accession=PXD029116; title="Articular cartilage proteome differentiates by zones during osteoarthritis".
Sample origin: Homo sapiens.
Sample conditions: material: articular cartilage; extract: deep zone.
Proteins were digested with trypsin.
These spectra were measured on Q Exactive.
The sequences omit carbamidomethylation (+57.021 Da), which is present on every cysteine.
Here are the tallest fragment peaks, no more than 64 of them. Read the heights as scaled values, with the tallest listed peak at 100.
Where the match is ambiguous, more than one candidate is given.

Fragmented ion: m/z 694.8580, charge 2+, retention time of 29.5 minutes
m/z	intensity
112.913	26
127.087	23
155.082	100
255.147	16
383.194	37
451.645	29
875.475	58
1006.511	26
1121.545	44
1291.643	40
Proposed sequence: PGIDMSAFAGLGPR 0.90
PTMs: none
Molecular formula: C61H97N17O18S
Calculated monoisotopic mass: 1387.6918 Da
Error: +6.9 ppm
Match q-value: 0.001
Protein's organism: Homo sapiens
Measured neutral mass: 1387.701 Da
Fragment ions:
- b2+, 155.082
- y9+, 875.475
- y11+, 1121.545
- y13+, 1291.643
- b4+, 383.194
- y10+, 1006.511
- a2+, 127.087
- y2-NH3+, 255.147